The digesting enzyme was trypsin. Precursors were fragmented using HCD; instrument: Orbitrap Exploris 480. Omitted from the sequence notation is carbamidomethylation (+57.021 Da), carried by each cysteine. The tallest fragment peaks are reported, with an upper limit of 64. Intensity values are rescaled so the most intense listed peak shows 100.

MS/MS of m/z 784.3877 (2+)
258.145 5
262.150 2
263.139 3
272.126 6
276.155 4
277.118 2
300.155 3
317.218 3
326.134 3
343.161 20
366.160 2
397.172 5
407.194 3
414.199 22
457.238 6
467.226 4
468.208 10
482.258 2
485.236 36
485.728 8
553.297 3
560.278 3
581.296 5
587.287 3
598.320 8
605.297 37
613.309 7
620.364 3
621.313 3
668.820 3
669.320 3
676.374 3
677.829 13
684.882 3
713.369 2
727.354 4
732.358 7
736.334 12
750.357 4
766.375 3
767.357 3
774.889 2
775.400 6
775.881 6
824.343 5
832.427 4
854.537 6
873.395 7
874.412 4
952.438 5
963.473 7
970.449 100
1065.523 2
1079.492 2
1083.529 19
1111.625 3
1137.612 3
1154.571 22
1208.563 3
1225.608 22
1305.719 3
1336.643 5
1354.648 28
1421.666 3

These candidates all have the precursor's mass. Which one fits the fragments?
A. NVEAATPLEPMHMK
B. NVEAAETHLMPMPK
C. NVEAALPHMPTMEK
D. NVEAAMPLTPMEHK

Answer: C

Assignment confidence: firm
Peaks accounted for: {"y2": 276.155, "y3": 407.194, "y5": 605.297, "y6": 736.334, "y7": 873.395, "y8": 970.449, "y8^2": 485.728, "y9": 1083.529, "y10": 1154.571, "y11": 1225.608, "y11^2": 613.309, "y12": 1354.648, "y12^2": 677.829, "b3": 343.161, "b4": 414.199, "b5": 485.236, "b6": 598.320, "b8": 832.427, "b9": 963.473, "b11^2": 581.296, "b13": 1421.666, "y2-18": 258.145, "y5-18": 587.287, "y8-18": 952.438, "y9-18": 1065.523, "y12-18": 1336.643, "y12-18^2": 668.820, "y12-17^2": 669.320, "b3-17": 326.134, "b4-17": 397.172, "b5-18": 467.226, "b5-17": 468.208, "a5": 457.238, "int. EAA": 272.126, "int. VEA": 300.155, "int. PHM": 366.160}